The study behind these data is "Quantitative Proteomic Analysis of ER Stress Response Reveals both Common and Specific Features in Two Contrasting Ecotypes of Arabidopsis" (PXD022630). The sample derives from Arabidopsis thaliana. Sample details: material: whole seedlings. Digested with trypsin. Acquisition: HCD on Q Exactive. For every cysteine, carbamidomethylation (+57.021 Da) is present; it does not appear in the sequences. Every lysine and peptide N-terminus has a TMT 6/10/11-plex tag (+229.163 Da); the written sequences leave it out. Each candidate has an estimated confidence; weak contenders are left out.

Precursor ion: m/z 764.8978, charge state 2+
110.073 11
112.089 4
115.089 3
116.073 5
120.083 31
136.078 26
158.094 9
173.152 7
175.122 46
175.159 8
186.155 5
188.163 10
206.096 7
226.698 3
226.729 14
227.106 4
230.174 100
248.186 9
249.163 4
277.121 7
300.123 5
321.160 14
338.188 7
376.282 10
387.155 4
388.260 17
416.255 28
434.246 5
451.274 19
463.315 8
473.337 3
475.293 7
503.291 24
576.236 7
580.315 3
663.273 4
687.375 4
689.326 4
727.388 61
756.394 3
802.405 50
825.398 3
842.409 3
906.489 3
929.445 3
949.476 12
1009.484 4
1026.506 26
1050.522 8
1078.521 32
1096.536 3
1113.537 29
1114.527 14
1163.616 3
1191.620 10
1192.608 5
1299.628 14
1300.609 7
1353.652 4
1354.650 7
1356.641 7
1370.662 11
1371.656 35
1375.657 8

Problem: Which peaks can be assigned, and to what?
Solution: 175.122 is y1, 338.188 is y2, 451.274 is y3, 580.315 is y4, 727.388 is y5, 842.409 is y6, 929.445 is y7, 1026.506 is y8, 1113.537 is y9, 416.255 is b1, 503.291 is b2, 687.375 is b4, 802.405 is b5, 949.476 is b6, 1078.521 is b7, 1191.620 is b8, 158.094 is y1-NH3, 321.160 is y2-NH3, 434.246 is y3-NH3, 825.398 is y6-NH3, 1009.484 is y8-NH3, 388.260 is a1, 475.293 is a2, 1050.522 is a7, 1163.616 is a8, 277.121 is int FE, 300.123 is int PSD, 387.155 is int SPSD, 576.236 is int PSDFE, 689.326 is int PSDFEL, 112.089 is Imm-R-NH3, 120.083 is Imm-F, 136.078 is Imm-Y, 230.174 is whole tag, 1114.527 is y9 M+1, 1192.608 is b8 M+1

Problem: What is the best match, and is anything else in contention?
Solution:
  WSPSDFELYR, 99%